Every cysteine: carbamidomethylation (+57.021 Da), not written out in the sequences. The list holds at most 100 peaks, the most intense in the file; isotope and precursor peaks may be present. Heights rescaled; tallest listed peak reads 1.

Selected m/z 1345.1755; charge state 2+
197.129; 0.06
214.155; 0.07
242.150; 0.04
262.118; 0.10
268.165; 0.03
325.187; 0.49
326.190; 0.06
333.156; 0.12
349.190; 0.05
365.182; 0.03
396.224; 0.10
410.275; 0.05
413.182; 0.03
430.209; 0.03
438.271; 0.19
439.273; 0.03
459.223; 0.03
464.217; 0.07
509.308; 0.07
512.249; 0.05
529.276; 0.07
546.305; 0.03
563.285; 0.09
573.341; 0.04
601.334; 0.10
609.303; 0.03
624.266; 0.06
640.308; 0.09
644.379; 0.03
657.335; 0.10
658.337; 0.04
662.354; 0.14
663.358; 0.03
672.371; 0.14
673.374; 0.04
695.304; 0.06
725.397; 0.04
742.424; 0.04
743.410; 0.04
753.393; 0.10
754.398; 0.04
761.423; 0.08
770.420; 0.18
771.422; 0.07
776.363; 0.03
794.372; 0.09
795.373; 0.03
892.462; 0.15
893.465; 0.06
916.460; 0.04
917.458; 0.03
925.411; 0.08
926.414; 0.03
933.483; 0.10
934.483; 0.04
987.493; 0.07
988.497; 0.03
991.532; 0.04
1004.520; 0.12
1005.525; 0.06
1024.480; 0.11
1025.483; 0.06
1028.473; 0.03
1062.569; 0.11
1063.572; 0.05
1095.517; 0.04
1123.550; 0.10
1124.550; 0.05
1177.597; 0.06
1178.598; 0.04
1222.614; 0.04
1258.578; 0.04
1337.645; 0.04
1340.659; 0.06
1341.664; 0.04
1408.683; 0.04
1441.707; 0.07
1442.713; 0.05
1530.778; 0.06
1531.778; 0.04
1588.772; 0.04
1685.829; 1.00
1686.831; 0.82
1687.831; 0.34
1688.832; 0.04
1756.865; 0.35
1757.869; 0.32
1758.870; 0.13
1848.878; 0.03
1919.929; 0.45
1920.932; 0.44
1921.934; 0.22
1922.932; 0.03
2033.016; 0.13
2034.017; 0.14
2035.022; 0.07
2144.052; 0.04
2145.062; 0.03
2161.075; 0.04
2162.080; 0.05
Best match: FNAPVQIYAPFTYDAVMVVVDAMK
Probability: 0.99
Calculated mass: 2688.3332 Da
Bond coverage: 20 of 23
Taxon: Cupriavidus necator
Precursor neutral mass: 2688.336 Da
Residues whose order the peaks leave open: F1-N2, A22-K24
Annotated peaks: 197.13 internal PV, 214.16 internal QI-28, 242.15 internal QI, 262.12 b2, 268.17 internal APV, 325.19 internal PVQ, 326.19 internal PVQ iso1, 333.16 b3, 349.19 y3, 396.22 internal APVQ, 413.18 b4-17, 430.21 b4, 438.27 internal PVQI, 439.27 internal PVQI iso1, 464.22 y4, 512.25 b5-17, 529.28 b5, 563.29 y5, 601.33 internal PVQIY, 624.27 internal PFTYD, 640.31 b6-17, 657.34 b6, 658.34 b6 iso1, 662.35 y6, 663.36 y6 iso1, 672.37 internal PVQIYA, 673.37 internal PVQIYA iso1, 695.30 internal PFTYDA, 742.42 a7, 743.41 y7-18, 753.39 b7-17, 754.40 b7-17 iso1, 761.42 y7, 770.42 b7, 771.42 b7 iso1, 892.46 y8, 893.47 y8 iso1, 916.46 b8-17, 917.46 b8-17 iso1, 933.48 b8, 934.48 b8 iso1, 987.49 b9-17, 988.50 b9-17 iso1, 991.53 y9, 1004.52 b9, 1005.53 b9 iso1, 1062.57 y10, 1063.57 y10 iso1, 1177.60 y11, 1178.60 y11 iso1, 1340.66 y12, 1341.66 y12 iso1, 1441.71 y13, 1442.71 y13 iso1, 1588.77 y14, 1685.83 y15, 1686.83 y15 iso1, 1687.83 y15 iso2, 1688.83 y15 iso3, 1756.87 y16, 1757.87 y16 iso1, 1758.87 y16 iso2, 1919.93 y17, 1920.93 y17 iso1, 1921.93 y17 iso2, 1922.93 y17 iso3, 2033.02 y18, 2034.02 y18 iso1, 2035.02 y18 iso2, 2144.05 y19-17, 2145.06 y19-17 iso1, 2161.08 y19, 2162.08 y19 iso1

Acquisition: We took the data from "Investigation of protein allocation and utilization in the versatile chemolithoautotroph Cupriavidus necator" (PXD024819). Sample source (organism): Cupriavidus necator H16. The sample: strain: H16 (DSM 428); genome: GCA_000009285.2; material: whole cells; setting: chemostat steady state; medium: minimal medium, ammonium limitation (fructose carbon source); dilution rate: 0.25 per hour. For digestion, trypsin was used. MS/MS on Q Exactive HF, fragmentation by HCD.